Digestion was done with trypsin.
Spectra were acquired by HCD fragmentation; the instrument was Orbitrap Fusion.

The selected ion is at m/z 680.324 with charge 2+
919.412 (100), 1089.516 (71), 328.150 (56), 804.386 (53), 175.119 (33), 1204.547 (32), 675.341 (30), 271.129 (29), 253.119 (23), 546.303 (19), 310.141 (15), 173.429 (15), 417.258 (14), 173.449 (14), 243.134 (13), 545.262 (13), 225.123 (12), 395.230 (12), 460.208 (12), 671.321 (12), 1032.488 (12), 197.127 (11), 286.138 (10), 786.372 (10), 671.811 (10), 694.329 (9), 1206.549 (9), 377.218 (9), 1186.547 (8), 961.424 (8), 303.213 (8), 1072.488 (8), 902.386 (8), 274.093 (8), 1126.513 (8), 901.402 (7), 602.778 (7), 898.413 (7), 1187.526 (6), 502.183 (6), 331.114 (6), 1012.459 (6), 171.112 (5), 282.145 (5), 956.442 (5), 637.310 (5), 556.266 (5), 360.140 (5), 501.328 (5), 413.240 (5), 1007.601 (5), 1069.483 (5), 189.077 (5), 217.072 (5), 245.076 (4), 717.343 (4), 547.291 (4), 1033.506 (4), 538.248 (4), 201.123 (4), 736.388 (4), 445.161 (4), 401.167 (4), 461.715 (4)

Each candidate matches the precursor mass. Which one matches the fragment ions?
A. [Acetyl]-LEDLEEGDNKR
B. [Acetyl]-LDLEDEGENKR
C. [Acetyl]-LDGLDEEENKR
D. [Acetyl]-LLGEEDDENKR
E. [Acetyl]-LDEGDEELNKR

The answer is [Acetyl]-LDGLDEEENKR, option C.

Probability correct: 0.85
Assignments: y1 +R at 175.119, y2 +K at 303.213, y3 +N at 417.258, y4 +E at 546.303, y5 +E at 675.341, y6 +E at 804.386, y7 +D at 919.412, y7^2 at 460.208, y8 +L at 1032.488, y9 +G at 1089.516, y9^2 at 545.262, y10 +D at 1204.547, y10^2 at 602.778, b2 +[Acetyl]-LD at 271.129, b3 +G at 328.150, b5 +LD at 556.266, y6-H2O at 786.372, y7-H2O at 901.402, y7-NH3 at 902.386, y9-NH3 at 1072.488, y10-H2O at 1186.547, y10-NH3 at 1187.526, b2-H2O at 253.119, b3-H2O at 310.141, b5-H2O at 538.248, a2 at 243.134, precursor-H2O^2 at 671.321, precursor-NH3^2 at 671.811, internal-GL at 171.112, internal-DE at 245.076, internal-DGL at 286.138, internal-DGLD at 401.167